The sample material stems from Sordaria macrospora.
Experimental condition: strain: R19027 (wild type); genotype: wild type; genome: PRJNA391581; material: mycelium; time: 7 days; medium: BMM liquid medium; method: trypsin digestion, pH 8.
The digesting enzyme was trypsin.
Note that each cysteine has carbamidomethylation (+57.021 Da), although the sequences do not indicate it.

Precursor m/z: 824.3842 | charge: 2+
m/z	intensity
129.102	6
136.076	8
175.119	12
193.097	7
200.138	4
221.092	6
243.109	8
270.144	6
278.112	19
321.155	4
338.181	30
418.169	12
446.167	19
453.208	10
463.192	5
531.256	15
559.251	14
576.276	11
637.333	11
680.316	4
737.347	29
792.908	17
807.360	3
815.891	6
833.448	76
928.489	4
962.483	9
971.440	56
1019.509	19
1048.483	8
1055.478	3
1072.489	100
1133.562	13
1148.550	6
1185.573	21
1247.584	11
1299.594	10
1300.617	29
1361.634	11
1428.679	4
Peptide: GYGANITFSGSTSTER
Match probability: 99%
Modified residues: none
Elemental formula: C69H106N20O27
Precursor mass error: +0.1 ppm
Share of listed intensity explained: 50%
Backbone bonds with an ion: 9 of 15
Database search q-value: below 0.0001
Taxon: Sordaria macrospora
Observed mass: 1646.754 Da
Order not shown by the fragments: G1-Y2, A4-N5, F8-S9, T12-E15
Identified fragments:
175.119	y1+ +R
680.316	y6+
737.347	y7+ +G
971.440	y9+ +FS
1072.489	y10+ +T
1185.573	y11+ +I
221.092	b2+ +GY
278.112	b3+ +G
463.192	b5+ +AN
576.276	b6+ +I
1055.478	b11+
446.167	b5-NH3+
559.251	b6-NH3+
807.360	b8-NH3+
193.097	a2+
243.109	GAN internal
136.076	Imm-Y